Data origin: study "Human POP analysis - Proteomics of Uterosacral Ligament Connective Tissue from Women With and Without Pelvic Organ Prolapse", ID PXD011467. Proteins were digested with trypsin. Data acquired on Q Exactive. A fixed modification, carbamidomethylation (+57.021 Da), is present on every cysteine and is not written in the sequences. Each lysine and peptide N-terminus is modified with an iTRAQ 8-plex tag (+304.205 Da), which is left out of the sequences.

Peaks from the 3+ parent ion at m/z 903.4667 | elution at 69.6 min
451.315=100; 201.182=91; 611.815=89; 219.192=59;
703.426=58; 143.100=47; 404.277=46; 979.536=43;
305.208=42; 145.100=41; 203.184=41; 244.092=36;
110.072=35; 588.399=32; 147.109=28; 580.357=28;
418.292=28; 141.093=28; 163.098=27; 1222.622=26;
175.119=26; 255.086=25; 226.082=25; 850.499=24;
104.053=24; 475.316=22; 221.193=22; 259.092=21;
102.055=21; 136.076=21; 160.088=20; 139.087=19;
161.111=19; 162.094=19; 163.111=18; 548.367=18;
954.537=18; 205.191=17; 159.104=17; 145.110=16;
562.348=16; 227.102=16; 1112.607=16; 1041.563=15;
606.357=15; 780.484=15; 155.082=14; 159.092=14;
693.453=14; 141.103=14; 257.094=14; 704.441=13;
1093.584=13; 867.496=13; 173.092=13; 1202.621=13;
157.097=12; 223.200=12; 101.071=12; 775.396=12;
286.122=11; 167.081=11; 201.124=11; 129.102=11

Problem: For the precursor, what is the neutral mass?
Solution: The m/z less the proton mass (1.00728), all multiplied by 3, is 2707.378 Da.

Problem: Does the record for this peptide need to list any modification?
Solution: Modifications to report: none.

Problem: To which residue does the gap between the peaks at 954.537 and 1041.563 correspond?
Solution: Gap 87.026: serine (S), residue mass 87.032.

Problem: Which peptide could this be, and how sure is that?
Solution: VALDFENEMATAASSSSLEK - firm

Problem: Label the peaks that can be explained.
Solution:
451.315	y1
580.357	y2
693.453	y3
780.484	y4
867.496	y5
954.537	y6
1041.563	y7
1112.607	y8
404.277	b1
475.316	b2
588.399	b3
703.426	b4
850.499	b5
979.536	b6
1093.584	b7
1222.622	b8
562.348	y2-H2O
102.055	imm. E
104.053	imm. M

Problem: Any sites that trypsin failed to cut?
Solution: None were missed.